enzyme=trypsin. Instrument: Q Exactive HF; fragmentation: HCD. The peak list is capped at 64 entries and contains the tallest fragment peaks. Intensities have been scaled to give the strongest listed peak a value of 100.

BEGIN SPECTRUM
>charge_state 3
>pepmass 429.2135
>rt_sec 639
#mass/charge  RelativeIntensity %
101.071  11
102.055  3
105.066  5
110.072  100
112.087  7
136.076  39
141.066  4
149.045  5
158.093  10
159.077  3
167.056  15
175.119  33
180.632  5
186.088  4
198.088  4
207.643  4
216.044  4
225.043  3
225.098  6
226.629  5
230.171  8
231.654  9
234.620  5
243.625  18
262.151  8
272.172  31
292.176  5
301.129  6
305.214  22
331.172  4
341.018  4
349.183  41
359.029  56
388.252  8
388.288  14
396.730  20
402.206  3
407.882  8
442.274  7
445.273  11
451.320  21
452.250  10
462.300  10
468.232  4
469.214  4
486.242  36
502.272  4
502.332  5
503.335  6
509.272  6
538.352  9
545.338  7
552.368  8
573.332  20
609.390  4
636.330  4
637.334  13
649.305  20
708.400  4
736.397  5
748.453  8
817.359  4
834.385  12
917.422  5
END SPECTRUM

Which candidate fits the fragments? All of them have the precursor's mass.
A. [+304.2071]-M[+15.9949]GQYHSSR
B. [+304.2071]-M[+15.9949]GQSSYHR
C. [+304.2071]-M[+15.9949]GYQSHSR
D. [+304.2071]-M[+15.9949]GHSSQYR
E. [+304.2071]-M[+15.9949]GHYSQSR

A, that is, [+304.2071]-M[+15.9949]GQYHSSR.

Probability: 99%
Peak labels:
101.071,immonium Q
110.072,immonium H
112.087,immonium R-NH3
136.076,immonium Y
158.093,y1-NH3
175.119,y1
186.088,int(GQ)
225.098,int(HS)
234.620,y4-H2O^2+
243.625,y4^2+
262.151,y2
301.129,int(YH)
305.214,whole tag
331.172,y3-H2O
349.183,y3
407.882,precursor-CH4SO^3+
445.273,b2-CH4SO
452.250,b1
468.232,y4-H2O
469.214,y4-NH3
486.242,y4
509.272,b2
573.332,b3-CH4SO
637.334,b3
649.305,y5
736.397,b4-CH4SO
817.359,y7-NH3
834.385,y7